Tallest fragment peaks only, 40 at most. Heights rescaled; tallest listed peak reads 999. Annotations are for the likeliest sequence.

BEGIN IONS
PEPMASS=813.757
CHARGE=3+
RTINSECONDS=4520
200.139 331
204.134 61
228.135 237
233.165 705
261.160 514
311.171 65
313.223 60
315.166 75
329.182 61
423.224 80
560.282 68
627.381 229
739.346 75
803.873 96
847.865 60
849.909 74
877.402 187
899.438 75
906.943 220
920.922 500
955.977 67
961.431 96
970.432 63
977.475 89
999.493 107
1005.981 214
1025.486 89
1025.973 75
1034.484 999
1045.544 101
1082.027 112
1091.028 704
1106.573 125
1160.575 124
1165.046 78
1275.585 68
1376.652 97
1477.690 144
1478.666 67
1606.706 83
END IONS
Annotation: 204.134 (y2) | 627.381 (y6) | 849.909 (y16++) | 899.438 (y17++) | 955.977 (y18++) | 999.493 (y19++) | 1106.573 (y21++) | 228.135 (b2) | 329.182 (b3) | 906.943 (b17++) | 315.166 (y3-NH3) | 311.171 (b3-H2O) | 1045.544 (b20-H2O++) | 200.139 (a2)
Top candidate: NITLSLVANPSHLEAVDPVVQGK and a calcium ion in place of two protons (+37.947 Da), position not fixed by the fragments
Match confidence: 0.40

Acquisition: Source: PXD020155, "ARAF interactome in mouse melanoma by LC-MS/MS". The material is from Mus musculus. Recorded for this sample: strain: NRAS-mutated mouse melanoma cells; material: cultured melanoma cells; medium: HAM F-12 with 10% fetal bovine serum; extract: anti-ARAF immunoprecipitation, on-bead tryptic digest. The digest was prepared with trypsin. Measured on Q Exactive HF-X (HCD).